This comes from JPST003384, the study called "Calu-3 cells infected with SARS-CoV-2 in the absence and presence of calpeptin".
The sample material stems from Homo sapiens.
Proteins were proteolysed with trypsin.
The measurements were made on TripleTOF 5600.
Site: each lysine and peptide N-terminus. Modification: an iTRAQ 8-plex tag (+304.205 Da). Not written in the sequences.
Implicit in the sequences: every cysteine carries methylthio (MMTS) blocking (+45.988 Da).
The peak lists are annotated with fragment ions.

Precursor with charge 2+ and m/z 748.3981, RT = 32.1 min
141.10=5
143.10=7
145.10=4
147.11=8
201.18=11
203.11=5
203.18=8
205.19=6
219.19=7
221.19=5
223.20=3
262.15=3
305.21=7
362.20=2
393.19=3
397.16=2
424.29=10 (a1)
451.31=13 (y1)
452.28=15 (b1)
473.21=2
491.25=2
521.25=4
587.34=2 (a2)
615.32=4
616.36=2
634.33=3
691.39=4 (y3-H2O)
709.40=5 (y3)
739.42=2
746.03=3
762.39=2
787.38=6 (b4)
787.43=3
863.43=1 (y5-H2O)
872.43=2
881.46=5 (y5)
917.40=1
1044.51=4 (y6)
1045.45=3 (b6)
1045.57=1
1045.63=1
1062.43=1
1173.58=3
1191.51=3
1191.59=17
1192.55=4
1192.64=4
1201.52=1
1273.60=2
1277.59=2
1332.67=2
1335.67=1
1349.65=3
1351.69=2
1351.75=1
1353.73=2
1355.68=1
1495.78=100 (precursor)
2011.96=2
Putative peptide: FYGDEEK (confidence 95%)
Calculated mass: 1494.7816 Da; Mass error: +0.0 ppm; Cleavages seen: 4 of 6; Source protein: Calreticulin (CALR, P27797); Residues: 56-62; Protein's organism: Homo sapiens; Neutral mass: 1494.782 Da; Residues the ladder does not order: G3-D4